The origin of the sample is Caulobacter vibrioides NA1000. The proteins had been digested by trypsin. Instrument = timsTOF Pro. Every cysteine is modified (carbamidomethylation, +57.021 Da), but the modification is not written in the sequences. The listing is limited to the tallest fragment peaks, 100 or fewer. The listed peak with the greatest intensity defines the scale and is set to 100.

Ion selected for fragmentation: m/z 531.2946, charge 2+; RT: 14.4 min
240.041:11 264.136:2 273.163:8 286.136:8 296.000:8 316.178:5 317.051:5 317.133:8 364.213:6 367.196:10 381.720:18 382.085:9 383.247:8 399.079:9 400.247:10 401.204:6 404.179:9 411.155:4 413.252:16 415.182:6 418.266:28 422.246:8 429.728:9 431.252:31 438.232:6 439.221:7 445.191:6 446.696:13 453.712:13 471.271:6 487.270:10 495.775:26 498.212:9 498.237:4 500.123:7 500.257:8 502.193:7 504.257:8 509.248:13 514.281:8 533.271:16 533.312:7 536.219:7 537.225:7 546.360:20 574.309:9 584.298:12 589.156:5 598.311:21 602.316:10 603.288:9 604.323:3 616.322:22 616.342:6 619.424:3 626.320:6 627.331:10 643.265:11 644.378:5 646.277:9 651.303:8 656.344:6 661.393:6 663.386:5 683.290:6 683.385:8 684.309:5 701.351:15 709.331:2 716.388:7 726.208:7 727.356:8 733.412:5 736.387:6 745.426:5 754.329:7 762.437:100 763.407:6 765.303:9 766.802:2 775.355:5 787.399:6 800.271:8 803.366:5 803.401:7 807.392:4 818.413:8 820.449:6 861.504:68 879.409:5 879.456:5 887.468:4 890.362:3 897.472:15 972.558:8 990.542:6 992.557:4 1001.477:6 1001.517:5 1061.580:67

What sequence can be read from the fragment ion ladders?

The precursor has m/z 531.2946 and charge 2+, which gives a neutral mass of 1060.575 Da.

Series: y; read from: C-terminus; start: water plus a proton (19.018):
y ion 418.266: +399.248 = a gap (residues unknown)
y ion 546.360: +128.094 = K
y ion 661.393: +115.033 = D
y ion 762.437: +101.044 = T
y ion 861.504: +99.067 = V
y ion 990.542: +129.038 = E
Remaining mass between the last y ion and MH+: 71.04 = A

Reading the b ions from the N-terminus, with a proton (1.007) as the start:
b ion 401.204: +400.197 = a gap (residues unknown)
b ion 701.351: +300.147 = a gap (residues unknown)
Gap between the last b ion and the whole peptide (MH+, less water): 342.22 = a gap (residues unknown)

Between the cleavages of b 701.351 and y 418.266, by the precursor mass: 57.03 = G

Together the steps give AEVTDKG{342.22}, with each open stretch written as its mass.

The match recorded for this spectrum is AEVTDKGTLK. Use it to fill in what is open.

Gap 342.22 -> TLK (342.227)
The peptide's calculated mass is 1060.576 Da.

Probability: 99%
Labelled peaks: y7^2 at 381.720, b4 at 401.204, y4 at 418.266, y8-H2O^2 at 422.246, y8^2 at 431.252, int. EVTD at 445.191, y9-NH3^2 at 487.270, y9^2 at 495.775, b5-H2O at 498.212, y5 at 546.360, b6-H2O at 626.320, y6 at 661.393, b7-NH3 at 684.309, b7 at 701.351, y7 at 762.437, y8 at 861.504, b9-H2O at 897.472, y9 at 990.542, precursor at 1061.580